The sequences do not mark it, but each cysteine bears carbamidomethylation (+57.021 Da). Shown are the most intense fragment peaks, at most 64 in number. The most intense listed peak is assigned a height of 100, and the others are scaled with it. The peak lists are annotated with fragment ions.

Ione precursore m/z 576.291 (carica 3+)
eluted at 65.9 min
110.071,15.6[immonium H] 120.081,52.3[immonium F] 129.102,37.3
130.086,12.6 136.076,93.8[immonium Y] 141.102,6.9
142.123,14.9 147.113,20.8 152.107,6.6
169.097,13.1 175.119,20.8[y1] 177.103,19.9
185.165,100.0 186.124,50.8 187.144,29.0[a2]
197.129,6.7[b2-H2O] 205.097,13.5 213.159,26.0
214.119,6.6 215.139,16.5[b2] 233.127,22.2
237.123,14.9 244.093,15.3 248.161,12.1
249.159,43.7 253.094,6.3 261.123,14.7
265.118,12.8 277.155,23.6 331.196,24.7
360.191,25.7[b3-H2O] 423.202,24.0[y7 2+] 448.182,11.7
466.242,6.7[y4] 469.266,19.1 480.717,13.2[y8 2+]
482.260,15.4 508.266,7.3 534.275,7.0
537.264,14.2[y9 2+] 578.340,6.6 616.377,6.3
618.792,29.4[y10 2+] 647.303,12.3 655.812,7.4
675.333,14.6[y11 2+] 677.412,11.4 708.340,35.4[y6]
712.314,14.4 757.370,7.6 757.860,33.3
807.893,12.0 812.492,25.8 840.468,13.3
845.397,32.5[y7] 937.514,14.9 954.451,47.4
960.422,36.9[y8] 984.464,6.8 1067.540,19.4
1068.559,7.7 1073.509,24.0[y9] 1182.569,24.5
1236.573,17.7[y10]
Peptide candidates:
1. LTYLYLDHNQFSGR (99%)
Molecular formula: C79H115N21O23; Monoisotopic mass: 1725.8475 Da; From protein: Leucine-rich repeat-containing N-terminal plant-type domain-containing protein (LOC101244105, A0A3Q7EB89); Species: Solanum lycopersicum

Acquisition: Derived from Solanum lycopersicum. Sample details: strain: Micro-Tom; material: stamens from 10 mm floral buds. Proteolytic enzyme: trypsin. The data come from Q Exactive.